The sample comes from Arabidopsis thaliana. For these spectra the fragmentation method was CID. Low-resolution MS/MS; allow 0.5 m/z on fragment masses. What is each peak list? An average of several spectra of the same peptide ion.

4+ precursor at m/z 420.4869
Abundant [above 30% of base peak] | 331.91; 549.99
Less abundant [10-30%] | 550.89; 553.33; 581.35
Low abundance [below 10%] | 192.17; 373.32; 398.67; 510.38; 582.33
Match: [+144.1021]-VEAHPIPEHPRPR
Assignment confidence: 90%
Modifications: an iTRAQ 4-plex tag on the N-terminus
Molecular formula: C72[13C]3H119N24[15N]O19
Bonds covered: 3 of 12
From protein: Geranylgeranyl diphosphate reductase, chloroplastic (CHLP, Q9CA67)
Residues whose order the peaks leave open: V1-E2, A3-H4, P5-E8, H9-R13
Peak assignments: 331.91 -> y_5++; 549.99 -> y_9++; 373.32 -> b_2; 581.35 -> b_4; 553.33 -> a_4; 582.33 -> b_4 13C